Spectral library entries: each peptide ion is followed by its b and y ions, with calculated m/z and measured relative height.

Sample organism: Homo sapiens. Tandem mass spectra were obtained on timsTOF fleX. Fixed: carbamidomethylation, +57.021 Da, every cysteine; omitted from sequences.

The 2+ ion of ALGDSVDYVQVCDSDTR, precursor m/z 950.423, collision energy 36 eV
357.1768 (I=387) "b(4)"
444.2089 (I=623) "b(5)"
478.2256 (I=204) "y(4)"
593.2526 (I=999) "y(5)"
753.2832 (I=516) "y(6)"
821.3676 (I=784) "b(8)"
852.3516 (I=247) "y(7)"
980.4102 (I=741) "y(8)"
1048.4945 (I=644) "b(10)"
1079.4786 (I=548) "y(9)"
1147.5630 (I=107) "b(11)"
1242.5419 (I=365) "y(10)"
1357.5688 (I=569) "y(11)"

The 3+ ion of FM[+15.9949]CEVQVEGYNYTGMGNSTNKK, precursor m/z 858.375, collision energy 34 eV
295.1111 (I=504) "b(2)"
584.1843 (I=422) "b(4)"
683.2527 (I=358) "b(5)"
811.3113 (I=403) "b(6)"
936.4567 (I=92) "y(9)"
945.9362 (I=999) "y(17) 2+"
1037.5044 (I=202) "y(10)"

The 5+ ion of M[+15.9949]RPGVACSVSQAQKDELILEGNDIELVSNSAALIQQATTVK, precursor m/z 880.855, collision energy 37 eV
347.2289 (I=360) "y(3)"
394.6807 (I=331) "b(7) 2+"
448.2766 (I=247) "y(4)"
458.2180 (I=280) "b(4)"
487.7310 (I=215) "b(9) 2+"
501.3031 (I=303) "y(9) 2+"
519.3137 (I=238) "y(5)"
531.2469 (I=420) "b(10) 2+"
557.2864 (I=103) "b(5)"
572.3402 (I=285) "y(11) 2+"
595.2762 (I=271) "b(11) 2+"
628.3235 (I=350) "b(6)"
647.3723 (I=238) "y(6)"
765.9279 (I=453) "y(15) 2+"
775.4308 (I=518) "y(7)"
788.3542 (I=187) "b(7)"
816.3851 (I=145) "b(15) 2+"
822.4700 (I=121) "y(16) 2+"
880.9064 (I=999) "b(16) 2+"
886.9913 (I=350) "y(17) 2+"
888.5149 (I=205) "y(8)"
937.4484 (I=373) "b(17) 2+"
943.5333 (I=271) "y(18) 2+"
993.9904 (I=308) "b(18) 2+"
1001.5990 (I=51) "y(9)"
1050.5325 (I=257) "b(19) 2+"
1061.4867 (I=107) "b(10)"
1072.6361 (I=229) "y(10)"
1086.5790 (I=252) "y(21) 2+"
1115.0537 (I=290) "b(20) 2+"
1143.5645 (I=187) "b(21) 2+"
1143.6732 (I=103) "y(11)"
1151.1002 (I=383) "y(22) 2+"
1189.5453 (I=290) "b(11)"
1207.6423 (I=191) "y(23) 2+"
1258.0994 (I=303) "b(23) 2+"

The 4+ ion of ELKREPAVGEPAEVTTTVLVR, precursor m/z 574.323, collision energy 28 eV
387.2714 (I=669) "y(3)"
444.7793 (I=721) "y(8) 2+"
462.2691 (I=565) "b(8) 2+"
486.3398 (I=530) "y(4)"
555.3011 (I=417) "b(10) 2+"
587.3875 (I=599) "y(5)"
603.8275 (I=582) "b(11) 2+"
639.3461 (I=999) "b(12) 2+"
656.3726 (I=104) "b(5)"
688.4352 (I=400) "y(6)"
703.8674 (I=599) "b(13) 2+"
753.4016 (I=495) "b(14) 2+"
789.4829 (I=443) "y(7)"
824.4625 (I=556) "b(7)"
888.5513 (I=374) "y(8)"
923.5309 (I=243) "b(8)"
980.5524 (I=408) "b(9)"
1109.5950 (I=348) "b(10)"
1406.7274 (I=191) "b(13)"

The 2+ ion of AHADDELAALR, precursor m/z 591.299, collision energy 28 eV
359.2401 (I=601) "y(3)"
395.1674 (I=378) "b(4)"
543.3613 (I=223) "y(5)"
672.4039 (I=446) "y(6)"
752.3210 (I=815) "b(7)"
787.4308 (I=562) "y(7)"
823.3581 (I=242) "b(8)"
894.3952 (I=330) "b(9)"
902.4578 (I=999) "y(8)"
973.4949 (I=786) "y(9)"
1007.4792 (I=504) "b(10)"